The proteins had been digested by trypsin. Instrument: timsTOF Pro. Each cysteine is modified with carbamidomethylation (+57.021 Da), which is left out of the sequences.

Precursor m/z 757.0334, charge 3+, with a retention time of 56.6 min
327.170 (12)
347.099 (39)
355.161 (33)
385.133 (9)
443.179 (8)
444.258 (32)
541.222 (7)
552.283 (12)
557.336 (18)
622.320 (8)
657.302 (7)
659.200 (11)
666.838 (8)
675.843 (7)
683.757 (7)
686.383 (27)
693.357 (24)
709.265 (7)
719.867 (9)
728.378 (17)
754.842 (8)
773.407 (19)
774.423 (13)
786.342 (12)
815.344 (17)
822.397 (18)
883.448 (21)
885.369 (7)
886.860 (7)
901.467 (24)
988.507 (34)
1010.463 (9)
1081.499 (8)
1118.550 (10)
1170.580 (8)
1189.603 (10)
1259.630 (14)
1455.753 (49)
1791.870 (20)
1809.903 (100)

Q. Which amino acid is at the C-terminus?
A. Arginine (R)

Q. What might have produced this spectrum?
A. GECIPGAEPVAAESQSEITAPR
Match confidence: 99%

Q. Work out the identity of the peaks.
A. b3 at 347.099, PGAE internal at 355.161, y4 at 444.258, y5 at 557.336, y6 at 686.383, y14-NH3 2+ at 719.867, y14 2+ at 728.378, y7 at 773.407, y8 at 901.467, y9 at 988.507, b10 at 1010.463, b11 at 1081.499, y11-H2O at 1170.580, y12 at 1259.630, y14 at 1455.753, y18-H2O at 1791.870, y18 at 1809.903

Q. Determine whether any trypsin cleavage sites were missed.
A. None.

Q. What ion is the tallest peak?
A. Ion y18 is the peak at m/z 1809.903: the last 18 residues (PGAEPVAAESQSEITAPR), charge 1+.